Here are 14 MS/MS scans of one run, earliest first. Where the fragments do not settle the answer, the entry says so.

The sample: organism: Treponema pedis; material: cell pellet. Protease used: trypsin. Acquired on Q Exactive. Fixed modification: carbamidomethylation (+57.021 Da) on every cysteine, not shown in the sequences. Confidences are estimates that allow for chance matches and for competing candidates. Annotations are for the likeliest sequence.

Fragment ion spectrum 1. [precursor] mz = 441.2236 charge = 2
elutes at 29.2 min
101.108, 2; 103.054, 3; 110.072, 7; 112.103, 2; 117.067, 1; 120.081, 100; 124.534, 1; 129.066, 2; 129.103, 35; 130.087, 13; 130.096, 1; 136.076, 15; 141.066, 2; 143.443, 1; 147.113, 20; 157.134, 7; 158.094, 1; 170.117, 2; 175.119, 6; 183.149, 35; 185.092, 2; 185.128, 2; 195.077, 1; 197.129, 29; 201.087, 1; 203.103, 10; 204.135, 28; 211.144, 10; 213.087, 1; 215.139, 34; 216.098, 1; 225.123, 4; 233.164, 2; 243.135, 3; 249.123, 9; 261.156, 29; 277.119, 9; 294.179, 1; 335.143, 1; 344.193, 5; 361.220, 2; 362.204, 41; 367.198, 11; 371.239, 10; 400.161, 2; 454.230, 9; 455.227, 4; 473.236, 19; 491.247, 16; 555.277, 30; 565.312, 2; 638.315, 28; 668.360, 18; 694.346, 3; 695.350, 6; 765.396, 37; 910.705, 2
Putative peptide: not identified

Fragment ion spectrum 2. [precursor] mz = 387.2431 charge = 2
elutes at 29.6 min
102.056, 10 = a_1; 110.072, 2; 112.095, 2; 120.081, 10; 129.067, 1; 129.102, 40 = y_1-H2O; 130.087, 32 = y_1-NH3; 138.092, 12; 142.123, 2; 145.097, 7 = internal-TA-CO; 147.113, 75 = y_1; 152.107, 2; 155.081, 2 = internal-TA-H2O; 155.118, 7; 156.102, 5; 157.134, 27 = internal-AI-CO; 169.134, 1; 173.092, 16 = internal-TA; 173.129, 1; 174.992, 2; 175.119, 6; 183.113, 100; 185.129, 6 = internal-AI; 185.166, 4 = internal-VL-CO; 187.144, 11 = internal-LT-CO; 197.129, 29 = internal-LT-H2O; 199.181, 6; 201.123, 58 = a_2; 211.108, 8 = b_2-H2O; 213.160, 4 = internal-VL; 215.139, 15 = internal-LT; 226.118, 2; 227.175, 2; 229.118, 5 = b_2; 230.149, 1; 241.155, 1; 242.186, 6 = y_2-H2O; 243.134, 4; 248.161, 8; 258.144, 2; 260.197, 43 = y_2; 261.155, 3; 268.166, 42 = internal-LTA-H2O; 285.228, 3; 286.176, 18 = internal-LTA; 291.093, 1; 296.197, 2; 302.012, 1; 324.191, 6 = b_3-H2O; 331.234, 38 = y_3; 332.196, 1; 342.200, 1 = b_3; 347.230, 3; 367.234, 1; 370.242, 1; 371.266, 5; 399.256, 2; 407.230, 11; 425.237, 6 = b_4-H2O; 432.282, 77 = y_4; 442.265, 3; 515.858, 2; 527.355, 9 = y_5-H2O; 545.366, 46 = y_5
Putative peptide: EVLTAIK - moderate

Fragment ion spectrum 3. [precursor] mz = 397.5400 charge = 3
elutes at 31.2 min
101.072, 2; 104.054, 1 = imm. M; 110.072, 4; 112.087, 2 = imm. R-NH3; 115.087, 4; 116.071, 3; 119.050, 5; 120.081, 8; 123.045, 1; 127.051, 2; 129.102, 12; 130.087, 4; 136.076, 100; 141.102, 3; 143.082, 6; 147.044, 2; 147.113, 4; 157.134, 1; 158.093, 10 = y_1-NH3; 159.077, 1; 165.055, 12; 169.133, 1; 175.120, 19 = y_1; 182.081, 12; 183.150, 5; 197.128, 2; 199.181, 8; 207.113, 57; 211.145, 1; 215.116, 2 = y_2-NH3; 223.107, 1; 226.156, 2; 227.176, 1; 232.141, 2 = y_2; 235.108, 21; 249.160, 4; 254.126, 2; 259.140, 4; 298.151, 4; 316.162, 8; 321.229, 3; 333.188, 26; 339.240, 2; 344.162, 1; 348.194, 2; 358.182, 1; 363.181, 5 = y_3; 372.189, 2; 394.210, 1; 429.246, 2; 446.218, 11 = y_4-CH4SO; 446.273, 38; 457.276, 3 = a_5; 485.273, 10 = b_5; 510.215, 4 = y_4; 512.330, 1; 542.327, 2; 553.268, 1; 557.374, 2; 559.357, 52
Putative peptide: KGEIGPVM[+15.9949]MGR - moderate

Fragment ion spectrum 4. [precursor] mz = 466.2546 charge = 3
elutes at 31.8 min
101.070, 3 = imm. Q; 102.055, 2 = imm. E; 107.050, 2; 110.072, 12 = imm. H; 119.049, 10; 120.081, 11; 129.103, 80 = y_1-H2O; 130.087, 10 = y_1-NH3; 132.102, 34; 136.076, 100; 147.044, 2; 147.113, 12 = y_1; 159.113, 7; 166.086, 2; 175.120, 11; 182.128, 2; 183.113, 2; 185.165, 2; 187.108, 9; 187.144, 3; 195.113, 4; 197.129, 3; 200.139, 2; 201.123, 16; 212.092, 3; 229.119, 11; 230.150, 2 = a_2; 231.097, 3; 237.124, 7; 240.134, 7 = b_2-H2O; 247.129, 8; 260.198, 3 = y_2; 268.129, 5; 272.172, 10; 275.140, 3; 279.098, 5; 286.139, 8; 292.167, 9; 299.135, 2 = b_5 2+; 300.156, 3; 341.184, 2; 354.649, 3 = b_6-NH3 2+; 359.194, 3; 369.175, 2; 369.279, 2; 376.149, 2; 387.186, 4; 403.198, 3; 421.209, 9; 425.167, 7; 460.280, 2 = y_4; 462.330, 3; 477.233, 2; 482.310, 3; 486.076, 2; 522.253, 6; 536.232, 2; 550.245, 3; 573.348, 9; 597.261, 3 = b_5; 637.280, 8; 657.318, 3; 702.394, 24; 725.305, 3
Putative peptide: KEHSDQIVEALK - weak

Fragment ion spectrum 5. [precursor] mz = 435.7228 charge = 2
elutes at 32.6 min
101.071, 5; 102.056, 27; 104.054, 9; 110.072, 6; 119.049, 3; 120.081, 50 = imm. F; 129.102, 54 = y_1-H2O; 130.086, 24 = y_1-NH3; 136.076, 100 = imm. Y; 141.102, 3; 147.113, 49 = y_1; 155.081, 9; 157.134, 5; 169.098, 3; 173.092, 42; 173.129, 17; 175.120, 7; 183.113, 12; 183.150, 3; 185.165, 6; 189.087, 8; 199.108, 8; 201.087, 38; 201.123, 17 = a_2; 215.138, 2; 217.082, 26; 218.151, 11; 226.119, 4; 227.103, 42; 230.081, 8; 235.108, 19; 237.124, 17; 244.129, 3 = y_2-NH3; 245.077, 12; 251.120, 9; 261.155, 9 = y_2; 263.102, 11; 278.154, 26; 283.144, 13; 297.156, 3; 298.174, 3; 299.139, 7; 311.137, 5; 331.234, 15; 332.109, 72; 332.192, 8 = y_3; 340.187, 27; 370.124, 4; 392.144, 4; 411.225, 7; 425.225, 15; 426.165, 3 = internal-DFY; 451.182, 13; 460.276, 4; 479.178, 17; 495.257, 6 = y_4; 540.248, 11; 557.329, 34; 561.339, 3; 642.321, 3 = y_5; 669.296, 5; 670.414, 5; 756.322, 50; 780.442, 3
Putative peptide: LDFYANK - strong
Modified residues: none; Share of listed intensity explained: 31%; Order taken from the database: L1-D2
Another precursor seems to contribute: AELPEIAK, charge 2, m/z 435.75; its peaks: b_2 201.087, y_2 218.151, y_3 331.234, b_4 411.225, y_4 460.276, y_5 557.329, y_6 670.414

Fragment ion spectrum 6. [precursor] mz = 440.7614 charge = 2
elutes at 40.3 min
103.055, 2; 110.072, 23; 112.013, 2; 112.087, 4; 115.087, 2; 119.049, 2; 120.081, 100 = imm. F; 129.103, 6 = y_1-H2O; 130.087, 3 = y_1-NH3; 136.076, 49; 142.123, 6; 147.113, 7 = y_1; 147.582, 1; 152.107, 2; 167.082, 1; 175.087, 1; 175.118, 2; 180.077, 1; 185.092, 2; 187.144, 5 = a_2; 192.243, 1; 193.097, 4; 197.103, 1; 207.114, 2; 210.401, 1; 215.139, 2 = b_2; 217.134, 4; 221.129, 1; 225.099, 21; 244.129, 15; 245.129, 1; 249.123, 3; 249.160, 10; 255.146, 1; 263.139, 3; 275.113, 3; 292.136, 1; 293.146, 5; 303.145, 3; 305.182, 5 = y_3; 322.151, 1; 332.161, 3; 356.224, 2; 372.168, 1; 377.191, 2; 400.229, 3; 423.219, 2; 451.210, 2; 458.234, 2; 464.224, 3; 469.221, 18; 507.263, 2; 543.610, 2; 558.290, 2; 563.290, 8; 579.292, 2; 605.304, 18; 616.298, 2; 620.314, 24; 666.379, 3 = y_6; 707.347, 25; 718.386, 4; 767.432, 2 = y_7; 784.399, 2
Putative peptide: LTFTLGTK - weak

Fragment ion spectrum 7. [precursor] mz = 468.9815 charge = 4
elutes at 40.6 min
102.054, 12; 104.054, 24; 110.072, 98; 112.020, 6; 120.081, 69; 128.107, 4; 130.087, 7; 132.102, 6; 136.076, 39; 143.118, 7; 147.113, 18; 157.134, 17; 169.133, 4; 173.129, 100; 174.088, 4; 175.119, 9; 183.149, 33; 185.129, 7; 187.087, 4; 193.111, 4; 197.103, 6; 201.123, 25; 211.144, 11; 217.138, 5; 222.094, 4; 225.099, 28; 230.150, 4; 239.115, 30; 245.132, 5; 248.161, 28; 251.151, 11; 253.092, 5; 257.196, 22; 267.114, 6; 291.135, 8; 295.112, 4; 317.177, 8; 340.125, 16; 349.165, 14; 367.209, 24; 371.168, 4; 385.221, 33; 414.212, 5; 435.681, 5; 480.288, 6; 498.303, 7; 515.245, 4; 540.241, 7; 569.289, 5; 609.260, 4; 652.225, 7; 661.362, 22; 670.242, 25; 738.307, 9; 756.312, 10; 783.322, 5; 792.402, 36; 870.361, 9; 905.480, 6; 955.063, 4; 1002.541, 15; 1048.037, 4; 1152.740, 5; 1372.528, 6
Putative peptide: unknown
Seems to contain ions of: SLSHDSENPLMYIHTK, charge 4, m/z 468.73; its peaks: y_1 147.113, b_2 201.123, y_2 248.161, y_3 385.221, y_4 498.303, b_5 540.241, y_5 661.362, b_7 756.312, y_6 792.402, b_8 870.361, y_8 1002.541

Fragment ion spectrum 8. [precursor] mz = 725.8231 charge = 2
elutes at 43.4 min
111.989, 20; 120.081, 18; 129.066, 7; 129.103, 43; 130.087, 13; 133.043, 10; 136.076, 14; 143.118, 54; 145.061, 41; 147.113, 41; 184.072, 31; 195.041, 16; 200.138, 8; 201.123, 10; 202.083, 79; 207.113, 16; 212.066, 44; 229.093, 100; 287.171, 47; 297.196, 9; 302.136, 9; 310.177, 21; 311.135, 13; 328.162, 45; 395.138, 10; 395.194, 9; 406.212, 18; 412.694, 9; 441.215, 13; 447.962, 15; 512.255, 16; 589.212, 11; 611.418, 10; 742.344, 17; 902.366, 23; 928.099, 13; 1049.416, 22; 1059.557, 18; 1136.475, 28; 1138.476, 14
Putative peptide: no reliable match

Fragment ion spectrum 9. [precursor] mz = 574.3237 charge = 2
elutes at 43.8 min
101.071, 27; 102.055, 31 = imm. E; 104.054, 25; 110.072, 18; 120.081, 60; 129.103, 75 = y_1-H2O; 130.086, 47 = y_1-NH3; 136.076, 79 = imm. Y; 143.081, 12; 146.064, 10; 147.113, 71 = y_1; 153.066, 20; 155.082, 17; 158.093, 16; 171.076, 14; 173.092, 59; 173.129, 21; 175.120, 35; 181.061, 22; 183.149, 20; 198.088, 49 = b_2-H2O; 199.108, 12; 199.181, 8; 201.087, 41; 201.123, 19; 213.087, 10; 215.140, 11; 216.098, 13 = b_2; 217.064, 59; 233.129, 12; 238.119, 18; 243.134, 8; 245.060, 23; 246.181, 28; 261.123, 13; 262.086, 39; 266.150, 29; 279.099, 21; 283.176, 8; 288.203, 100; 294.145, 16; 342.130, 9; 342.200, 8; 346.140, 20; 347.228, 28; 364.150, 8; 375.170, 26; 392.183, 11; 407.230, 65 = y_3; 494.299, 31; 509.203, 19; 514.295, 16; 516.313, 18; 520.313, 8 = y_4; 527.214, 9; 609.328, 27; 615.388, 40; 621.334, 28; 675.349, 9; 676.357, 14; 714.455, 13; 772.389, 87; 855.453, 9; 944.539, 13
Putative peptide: NTVELAIPYK - moderate
Another precursor seems to contribute: M[+15.9949]NIYDFTVK, charge 2, m/z 573.78; its peaks: y_2 246.181, b_2 262.086, y_3 347.228, b_3 375.170, y_4 494.299, y_5 609.328, y_6 772.389

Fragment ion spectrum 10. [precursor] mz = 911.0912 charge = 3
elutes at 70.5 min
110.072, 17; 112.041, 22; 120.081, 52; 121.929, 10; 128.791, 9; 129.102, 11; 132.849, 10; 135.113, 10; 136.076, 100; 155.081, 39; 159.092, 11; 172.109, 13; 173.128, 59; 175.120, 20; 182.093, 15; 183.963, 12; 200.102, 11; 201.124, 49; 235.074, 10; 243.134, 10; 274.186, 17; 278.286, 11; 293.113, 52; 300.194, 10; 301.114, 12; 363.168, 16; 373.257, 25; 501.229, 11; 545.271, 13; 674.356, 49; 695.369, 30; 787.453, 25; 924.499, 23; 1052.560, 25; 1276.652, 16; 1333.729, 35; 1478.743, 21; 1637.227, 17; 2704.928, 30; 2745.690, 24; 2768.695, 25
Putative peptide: no reliable match

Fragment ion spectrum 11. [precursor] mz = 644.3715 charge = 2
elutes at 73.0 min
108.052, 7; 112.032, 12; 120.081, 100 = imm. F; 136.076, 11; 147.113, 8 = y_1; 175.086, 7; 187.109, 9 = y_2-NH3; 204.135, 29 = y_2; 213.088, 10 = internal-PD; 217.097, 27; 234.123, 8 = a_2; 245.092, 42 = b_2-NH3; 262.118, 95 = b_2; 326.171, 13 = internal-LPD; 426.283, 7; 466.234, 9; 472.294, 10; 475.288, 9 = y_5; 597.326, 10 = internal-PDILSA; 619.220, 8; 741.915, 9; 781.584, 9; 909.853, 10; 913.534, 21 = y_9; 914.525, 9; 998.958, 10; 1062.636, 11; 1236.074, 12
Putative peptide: FNLPDILSAIGK - strong
Modified residues: none; Share of listed intensity explained: 68%; Order taken from the database: F1-N2, P4-L7, S8-I10

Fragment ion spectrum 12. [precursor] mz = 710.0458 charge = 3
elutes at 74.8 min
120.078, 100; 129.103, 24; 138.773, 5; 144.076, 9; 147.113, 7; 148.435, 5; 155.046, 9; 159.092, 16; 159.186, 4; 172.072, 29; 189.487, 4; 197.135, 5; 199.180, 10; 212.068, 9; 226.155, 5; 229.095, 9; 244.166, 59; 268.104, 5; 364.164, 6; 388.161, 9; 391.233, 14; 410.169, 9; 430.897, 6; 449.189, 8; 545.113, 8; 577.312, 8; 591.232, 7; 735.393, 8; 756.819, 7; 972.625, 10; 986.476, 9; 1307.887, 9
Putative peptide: no reliable match

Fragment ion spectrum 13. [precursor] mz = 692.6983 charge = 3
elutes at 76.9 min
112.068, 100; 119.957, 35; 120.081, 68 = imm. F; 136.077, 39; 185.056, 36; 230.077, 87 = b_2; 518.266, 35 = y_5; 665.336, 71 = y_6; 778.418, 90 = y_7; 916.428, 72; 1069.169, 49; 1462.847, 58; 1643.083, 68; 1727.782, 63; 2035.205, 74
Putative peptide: DNISDVGIGLTNVLFAANSR - weak

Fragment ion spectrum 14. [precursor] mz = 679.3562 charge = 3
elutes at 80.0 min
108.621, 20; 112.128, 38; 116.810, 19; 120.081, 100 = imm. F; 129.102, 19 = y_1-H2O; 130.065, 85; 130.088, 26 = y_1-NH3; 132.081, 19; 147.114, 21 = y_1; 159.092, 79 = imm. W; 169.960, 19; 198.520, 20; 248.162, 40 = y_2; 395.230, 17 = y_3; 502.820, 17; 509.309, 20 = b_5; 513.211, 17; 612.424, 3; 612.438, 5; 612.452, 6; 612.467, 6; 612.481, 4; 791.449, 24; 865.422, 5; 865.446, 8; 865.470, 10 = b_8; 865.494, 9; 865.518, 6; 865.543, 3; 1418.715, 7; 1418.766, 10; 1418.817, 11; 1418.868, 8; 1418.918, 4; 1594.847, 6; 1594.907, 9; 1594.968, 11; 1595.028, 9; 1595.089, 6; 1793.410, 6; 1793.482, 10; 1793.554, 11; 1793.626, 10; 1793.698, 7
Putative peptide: IPLNALENLNWTDFFTK - strong
Modified residues: none; Share of listed intensity explained: 42%; Order taken from the database: I1-A5, L6-N8, L9-F14